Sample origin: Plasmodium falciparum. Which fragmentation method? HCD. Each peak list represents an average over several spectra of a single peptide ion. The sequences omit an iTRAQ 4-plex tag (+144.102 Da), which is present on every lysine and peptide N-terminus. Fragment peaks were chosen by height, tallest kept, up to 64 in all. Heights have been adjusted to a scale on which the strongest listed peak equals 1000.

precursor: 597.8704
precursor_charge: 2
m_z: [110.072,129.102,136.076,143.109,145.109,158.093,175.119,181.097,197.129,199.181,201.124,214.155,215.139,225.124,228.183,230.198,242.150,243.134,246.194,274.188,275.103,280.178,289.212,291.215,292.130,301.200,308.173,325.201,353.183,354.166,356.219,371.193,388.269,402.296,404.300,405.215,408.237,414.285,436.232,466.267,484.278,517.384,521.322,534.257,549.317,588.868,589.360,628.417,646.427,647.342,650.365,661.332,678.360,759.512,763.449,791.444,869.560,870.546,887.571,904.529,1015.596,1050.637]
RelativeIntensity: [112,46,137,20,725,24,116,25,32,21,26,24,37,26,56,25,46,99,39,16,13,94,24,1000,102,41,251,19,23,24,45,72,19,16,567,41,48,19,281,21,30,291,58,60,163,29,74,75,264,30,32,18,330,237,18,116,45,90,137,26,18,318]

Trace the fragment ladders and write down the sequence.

The neutral mass calculated from the precursor m/z 597.8704 and charge 2+ is 1193.726 Da.

y ladder as read from the C-terminus, with water plus a proton (19.018) as the base:
y1 291.215: +272.197 = K(+144.10)
y2 404.300: +113.085 = L/I
y3 517.384: +113.084 = L/I
y4 646.427: +129.043 = E
y5 759.512: +113.085 = L/I
y6 887.571: +128.059 = Q
Remainder from the last y ion to MH+: 307.16 = Y with the terminal +144.10

Start at 1.007 (a proton) and follow the b series from the N-terminus:
b1 308.173: +307.166 = Y with the terminal +144.10
b2 436.232: +128.059 = Q
b3 549.317: +113.085 = L/I
b4 678.360: +129.043 = E
b5 791.444: +113.084 = L/I
b6 904.529: +113.085 = L/I
Subtracting water and the last b ion from MH+: 272.19 = K(+144.10)

The sequence assigned to this spectrum is YQLEIIK, and its computed mass is 1193.726 Da. The masses do not tell L from I, so that choice is not read from the ladders.

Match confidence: 99%
Fragment matches:
mz,ion
291.215,y1
404.300,y2
517.384,y3
646.427,y4
759.512,y5
887.571,y6
308.173,b1
436.232,b2
549.317,b3
678.360,b4
791.444,b5
904.529,b6
274.188,y1-NH3
628.417,y4-H2O
869.560,y6-H2O
870.546,y6-NH3
661.332,b4-NH3
280.178,a1
408.237,a2
521.322,a3
650.365,a4
763.449,a5
588.868,prec-H2O²⁺
589.360,prec-NH3²⁺
214.155,int(QL-CO)
215.139,int(LE-CO)
225.124,int(LE-H2O)
242.150,int(QL)
243.134,int(LE)
353.183,int(QLE-H2O)
356.219,int(LEI)
371.193,int(QLE)
484.278,int(QLEI)
136.076,imm(Y)
145.109,cleaved tag